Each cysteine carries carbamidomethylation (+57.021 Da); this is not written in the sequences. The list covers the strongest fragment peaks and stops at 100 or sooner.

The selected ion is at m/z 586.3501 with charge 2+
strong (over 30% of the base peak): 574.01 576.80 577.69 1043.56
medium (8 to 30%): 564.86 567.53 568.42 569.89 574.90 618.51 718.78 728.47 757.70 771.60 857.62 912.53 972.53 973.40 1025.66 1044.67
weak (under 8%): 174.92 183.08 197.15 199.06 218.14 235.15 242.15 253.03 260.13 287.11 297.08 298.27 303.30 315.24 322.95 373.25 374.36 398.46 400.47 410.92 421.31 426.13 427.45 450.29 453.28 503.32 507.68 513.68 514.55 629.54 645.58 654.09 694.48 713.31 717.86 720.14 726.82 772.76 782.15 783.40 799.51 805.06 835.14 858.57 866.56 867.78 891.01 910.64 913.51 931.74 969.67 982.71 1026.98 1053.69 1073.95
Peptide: KADEVLE[Methyl]ILK
Estimated confidence: 0.90
PTMs: methylation on E7
Molecular formula: C53H94N12O17
Calculated monoisotopic mass: 1170.6860 Da
Error: -0.3 ppm
Intensity explained: 23%
Cleavages seen: 8 of 9
Protein match: U5 small nuclear ribonucleoprotein 200 kDa helicase (SNRNP200, O75643)
Species: Homo sapiens
Neutral mass: 1170.686 Da
Stretches of unproven order: L6-E7
Ions assigned: y9 1043.56; y8 972.53; b8 912.53; b9 1025.66; y7 857.62; y9 M+1 1044.67; y8 M+1 973.40; y6 728.47; b7 799.51; a3 287.11; b4-H2O 426.13; y5 629.54; y7 M+1 858.57; y3 373.25; y2 260.13; b3-H2O 297.08; b8 M+1 913.51; b2-NH3 183.08

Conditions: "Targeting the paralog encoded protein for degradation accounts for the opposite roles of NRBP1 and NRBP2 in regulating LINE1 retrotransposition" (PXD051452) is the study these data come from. Biological source: Homo sapiens. Sample details: strain: MCF-7; material: cells; extract: immunoprecipitate, in-gel trypsin digest. Enzyme: trypsin. Fragment tolerance: 0.5 m/z.